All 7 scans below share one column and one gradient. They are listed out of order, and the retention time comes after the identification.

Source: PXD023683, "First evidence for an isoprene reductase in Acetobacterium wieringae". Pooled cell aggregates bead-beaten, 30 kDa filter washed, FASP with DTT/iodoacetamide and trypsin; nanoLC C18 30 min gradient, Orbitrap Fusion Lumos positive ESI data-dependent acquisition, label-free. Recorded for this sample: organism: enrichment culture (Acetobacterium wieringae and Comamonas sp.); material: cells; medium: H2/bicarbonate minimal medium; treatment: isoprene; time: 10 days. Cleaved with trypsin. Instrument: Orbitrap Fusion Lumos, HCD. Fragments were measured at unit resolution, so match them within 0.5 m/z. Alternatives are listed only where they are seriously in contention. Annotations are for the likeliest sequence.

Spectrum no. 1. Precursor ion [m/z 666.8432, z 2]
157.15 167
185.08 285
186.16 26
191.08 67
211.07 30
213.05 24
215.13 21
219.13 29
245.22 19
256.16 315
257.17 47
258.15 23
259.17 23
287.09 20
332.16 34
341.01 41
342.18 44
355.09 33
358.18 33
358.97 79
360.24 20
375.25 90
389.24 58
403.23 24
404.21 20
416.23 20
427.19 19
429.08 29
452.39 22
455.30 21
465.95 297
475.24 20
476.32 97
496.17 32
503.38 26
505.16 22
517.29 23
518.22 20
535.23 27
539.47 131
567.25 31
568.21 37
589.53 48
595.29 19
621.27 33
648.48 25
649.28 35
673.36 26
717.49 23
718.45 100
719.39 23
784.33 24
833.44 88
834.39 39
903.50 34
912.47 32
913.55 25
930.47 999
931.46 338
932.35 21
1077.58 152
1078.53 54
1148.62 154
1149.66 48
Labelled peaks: y3 (332.16), y4 (389.24), y5 (476.32), y7 (718.45), y8 (833.44), y9 (930.47), y9 2+ (465.95), y10 (1077.58), y10 2+ (539.47), y11 (1148.62), b2 (185.08), b3 (256.16), b4 (403.23), y9-H2O (912.47), a2 (157.15), a4 (375.25), y7 M+1 (719.39), y8 M+1 (834.39), y9 M+1 (931.46), y10 M+1 (1078.53), y11 M+1 (1149.66)
Best match: ALAFPDELSGGQK
Confidence in the match: very high, 99%
Elution time: 34.1 minutes

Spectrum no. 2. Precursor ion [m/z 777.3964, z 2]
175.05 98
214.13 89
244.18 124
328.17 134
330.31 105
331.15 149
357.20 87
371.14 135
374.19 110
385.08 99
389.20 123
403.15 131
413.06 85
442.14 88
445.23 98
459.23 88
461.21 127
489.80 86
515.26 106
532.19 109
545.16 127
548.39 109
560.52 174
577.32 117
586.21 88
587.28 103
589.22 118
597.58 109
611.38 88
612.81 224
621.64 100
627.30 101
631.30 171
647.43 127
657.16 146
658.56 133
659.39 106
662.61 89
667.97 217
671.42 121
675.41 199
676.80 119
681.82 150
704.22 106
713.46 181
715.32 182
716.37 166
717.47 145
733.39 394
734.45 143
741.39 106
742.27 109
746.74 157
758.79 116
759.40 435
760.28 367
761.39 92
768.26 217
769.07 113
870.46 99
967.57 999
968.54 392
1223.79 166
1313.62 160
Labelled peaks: y6 (627.30), y10 (967.57), y13 (1223.79), b3 (331.15), b5 (459.23), b6 (587.28), b8 (741.39), y2-H2O (214.13), b4-NH3 (371.14), y1 or a2 (175.05), b5-NH3 or y4 (442.14), y9 or b9 (870.46), y10 M+1 (968.54)
Best match: MAQGAKPGEGGQLPGR
Confidence in the match: very high, 99%
Elution time: 24.1 minutes

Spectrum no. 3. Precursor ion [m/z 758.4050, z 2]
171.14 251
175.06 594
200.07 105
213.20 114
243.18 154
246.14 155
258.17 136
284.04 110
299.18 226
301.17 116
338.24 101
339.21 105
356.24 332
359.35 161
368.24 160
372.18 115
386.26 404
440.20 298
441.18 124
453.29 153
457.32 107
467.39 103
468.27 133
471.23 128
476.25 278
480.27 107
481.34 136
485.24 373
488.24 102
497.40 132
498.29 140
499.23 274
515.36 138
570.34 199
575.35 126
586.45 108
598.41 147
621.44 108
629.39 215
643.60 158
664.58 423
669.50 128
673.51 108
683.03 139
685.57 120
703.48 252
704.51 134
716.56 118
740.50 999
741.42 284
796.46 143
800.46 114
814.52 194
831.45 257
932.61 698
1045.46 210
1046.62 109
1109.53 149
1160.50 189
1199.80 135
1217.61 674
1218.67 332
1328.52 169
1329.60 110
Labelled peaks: y2 (246.14), y4 (476.25), y5 (575.35), y6 (703.48), y7 (831.45), y8 (932.61), y9 (1045.46), y10 (1160.50), y11 (1217.61), y12 2+ (673.51), b2 (171.14), b3 (299.18), b4 (356.24), b5 (471.23), y12-H2O 2+ (664.58), b4-H2O (338.24), b4-NH3 (339.21), b5-H2O (453.29), b8-NH3 (796.46), y6 M+1 (704.51), y9 M+1 (1046.62), y11 M+1 (1218.67)
Best match: VAQGDLTQQVETVK
Confidence in the match: very high, 99%
Elution time: 28.9 minutes

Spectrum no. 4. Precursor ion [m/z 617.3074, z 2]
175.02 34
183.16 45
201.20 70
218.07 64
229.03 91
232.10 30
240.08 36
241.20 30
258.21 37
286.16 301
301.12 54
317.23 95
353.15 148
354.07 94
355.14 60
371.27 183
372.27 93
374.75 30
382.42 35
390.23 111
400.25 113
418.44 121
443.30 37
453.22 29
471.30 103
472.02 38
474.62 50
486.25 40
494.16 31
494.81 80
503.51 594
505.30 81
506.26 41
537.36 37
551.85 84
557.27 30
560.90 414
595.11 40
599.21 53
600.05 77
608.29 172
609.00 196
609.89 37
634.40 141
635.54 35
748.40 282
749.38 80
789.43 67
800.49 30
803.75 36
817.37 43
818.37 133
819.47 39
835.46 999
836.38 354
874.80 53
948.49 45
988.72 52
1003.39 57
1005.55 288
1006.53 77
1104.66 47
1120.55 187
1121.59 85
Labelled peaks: y1 (175.02), y3 (390.23), y4 (505.30), y5 (634.40), y6 (748.40), y6 2+ (374.75), y7 (835.46), y7 2+ (418.44), y8 (948.49), y9 (1005.55), y9 2+ (503.51), y10 (1120.55), y10 2+ (560.90), b2 (229.03), b3 (286.16), b5 (486.25), y7-H2O (817.37), y7-NH3 (818.37), y10-H2O 2+ (551.85), a2 (201.20), a3 (258.21), a4 (371.27), p-H2O 2+ (608.29), y5 M+1 (635.54), y6 M+1 (749.38), y7-NH3 M+1 (819.47), y7 M+1 (836.38), y9 M+1 (1006.53), y10 M+1 (1121.59)
Best match: LDGLSNEDSKR
Confidence in the match: very high, 99%
Elution time: 23.4 minutes

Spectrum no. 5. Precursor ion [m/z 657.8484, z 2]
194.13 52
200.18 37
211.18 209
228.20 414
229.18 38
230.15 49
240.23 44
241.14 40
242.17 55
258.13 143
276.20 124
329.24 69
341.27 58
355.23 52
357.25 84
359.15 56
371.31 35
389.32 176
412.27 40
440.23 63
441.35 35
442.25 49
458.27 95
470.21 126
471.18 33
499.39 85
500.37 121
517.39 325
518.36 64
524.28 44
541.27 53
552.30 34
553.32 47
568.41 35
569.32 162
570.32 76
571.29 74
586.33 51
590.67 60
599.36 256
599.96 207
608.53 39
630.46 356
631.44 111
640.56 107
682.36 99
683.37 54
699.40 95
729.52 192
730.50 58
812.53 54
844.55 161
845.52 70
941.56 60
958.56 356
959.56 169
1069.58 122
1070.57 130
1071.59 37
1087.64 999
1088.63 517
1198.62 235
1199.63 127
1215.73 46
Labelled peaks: y2 (276.20), y3 (389.32), y4 (517.39), y5 (630.46), y6 (729.52), y7 (844.55), y8 (958.56), y9 (1087.64), y10 (1215.73), y10 2+ (608.53), b2 (228.20), b3 (357.25), b5 (586.33), y2-H2O (258.13), y3-H2O (371.31), y4-H2O (499.39), y4-NH3 (500.37), y8-NH3 (941.56), y9-H2O (1069.58), y9-NH3 (1070.57), y10-NH3 (1198.62), y10-H2O 2+ (599.36), b2-NH3 (211.18), b5-H2O (568.41), b5-NH3 (569.32), a2 (200.18), a3 (329.24), y4 M+1 (518.36), b5-NH3 M+1 (570.32), y5 M+1 (631.44), y6 M+1 (730.50), y7 M+1 (845.52), y8 M+1 (959.56), y9-NH3 M+1 (1071.59), y9 M+1 (1088.63), y10-NH3 M+1 (1199.63)
Best match: VQENDVIQIEK
Confidence in the match: very high, 99%
Elution time: 29.8 minutes

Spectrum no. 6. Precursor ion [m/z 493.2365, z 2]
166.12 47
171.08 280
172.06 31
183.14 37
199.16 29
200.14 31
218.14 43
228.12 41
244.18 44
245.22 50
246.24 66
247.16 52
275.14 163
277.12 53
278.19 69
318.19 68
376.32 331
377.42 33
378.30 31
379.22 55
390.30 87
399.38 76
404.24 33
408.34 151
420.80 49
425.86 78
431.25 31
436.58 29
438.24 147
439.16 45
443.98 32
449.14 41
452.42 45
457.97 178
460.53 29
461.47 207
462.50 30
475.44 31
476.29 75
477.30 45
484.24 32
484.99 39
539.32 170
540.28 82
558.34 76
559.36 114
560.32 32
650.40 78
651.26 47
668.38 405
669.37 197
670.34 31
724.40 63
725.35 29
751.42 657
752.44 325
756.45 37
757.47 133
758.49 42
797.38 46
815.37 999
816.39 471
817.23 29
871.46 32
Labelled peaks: y2 (218.14), y3 (275.14), y4 (438.24), y5 (539.32), y6 (668.38), y7 (815.37), y7 2+ (408.34), y8 2+ (457.97), b2 (171.08), b3 (318.19), y2-H2O (200.14), y6-H2O (650.40), y7-H2O (797.38), y4 M+1 (439.16), y5 M+1 (540.28), y6 M+1 (669.37), y7 M+1 (816.39)
Best match: AVM[Oxidation]ETYGAK
Confidence in the match: very high, 99%
Elution time: 22.6 minutes

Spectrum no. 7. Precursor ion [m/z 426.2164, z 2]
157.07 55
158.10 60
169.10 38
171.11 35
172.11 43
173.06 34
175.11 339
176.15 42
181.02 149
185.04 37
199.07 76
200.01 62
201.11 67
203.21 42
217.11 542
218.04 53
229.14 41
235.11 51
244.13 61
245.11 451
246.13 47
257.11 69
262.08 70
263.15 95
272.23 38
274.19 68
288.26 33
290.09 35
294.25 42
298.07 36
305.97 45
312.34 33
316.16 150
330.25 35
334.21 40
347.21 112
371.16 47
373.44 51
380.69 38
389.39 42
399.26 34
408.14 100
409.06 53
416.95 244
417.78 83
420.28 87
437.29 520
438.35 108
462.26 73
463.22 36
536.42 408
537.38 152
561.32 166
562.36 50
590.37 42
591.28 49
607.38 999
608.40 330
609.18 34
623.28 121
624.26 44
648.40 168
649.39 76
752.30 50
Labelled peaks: y1 (175.11), y2 (274.19), y3 (437.29), y4 (536.42), y5 (607.38), b2 (245.11), b3 (316.16), y1-NH3 (158.10), y3-NH3 (420.28), y5-NH3 (590.37), b3-H2O (298.07), a2 (217.11), y3 M+1 (438.35), y4 M+1 (537.38), y5 M+1 (608.40)
Best match: DEAVYVR
Confidence in the match: very high, 98%
Elution time: 26.0 minutes